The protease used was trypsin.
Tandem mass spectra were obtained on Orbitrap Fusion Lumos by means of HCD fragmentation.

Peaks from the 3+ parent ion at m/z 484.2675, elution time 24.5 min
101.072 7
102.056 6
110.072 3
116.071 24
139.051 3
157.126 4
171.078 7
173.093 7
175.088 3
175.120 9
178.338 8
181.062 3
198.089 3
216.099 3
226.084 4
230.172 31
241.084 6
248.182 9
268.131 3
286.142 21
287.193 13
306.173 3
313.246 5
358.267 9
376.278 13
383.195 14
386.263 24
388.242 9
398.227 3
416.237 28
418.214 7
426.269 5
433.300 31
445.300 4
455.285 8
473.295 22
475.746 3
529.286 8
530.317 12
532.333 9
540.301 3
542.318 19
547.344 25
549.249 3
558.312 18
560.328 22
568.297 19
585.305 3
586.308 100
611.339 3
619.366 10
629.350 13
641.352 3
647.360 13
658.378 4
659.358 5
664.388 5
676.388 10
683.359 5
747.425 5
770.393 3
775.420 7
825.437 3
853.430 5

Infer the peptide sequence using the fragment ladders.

Precursor: m/z 484.2675; charge: 3+; neutral mass: 1449.781 Da.

Take water plus a proton (19.018) as the start and read the y series from the C-terminus:
y1 376.278: +357.260 = K(+229.16)
y2 433.300: +57.022 = G
y3 547.344: +114.044 = N
y4 676.388: +129.044 = E
MH+ minus the last y ion: 774.40 = a gap that this step does not resolve

b series, read from the N-terminus, starting from a proton (1.007):
b1 287.193: +286.186 = G with the terminal +229.16
b2 386.263: +99.070 = V
b3 473.295: +87.032 = S
b4 560.328: +87.033 = S
b5 647.360: +87.032 = S
b6 775.420: +128.060 = Q

So the match is (tmt)-GVSSSQENGK(tmt), and its mass works out to 1449.783 Da.

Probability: 99%
Peak assignments: 376.278 is y1, 433.300 is y2, 547.344 is y3, 676.388 is y4, 287.193 is b1, 386.263 is b2, 473.295 is b3, 560.328 is b4, 647.360 is b5, 775.420 is b6, 530.317 is y3-NH3, 658.378 is y4-H2O, 659.358 is y4-NH3, 455.285 is b3-H2O, 542.318 is b4-H2O, 629.350 is b5-H2O, 358.267 is a2, 445.300 is a3, 532.333 is a4, 619.366 is a5, 747.425 is a6, 101.072 is Imm-Q, 102.056 is Imm-E, 230.172 is tag ion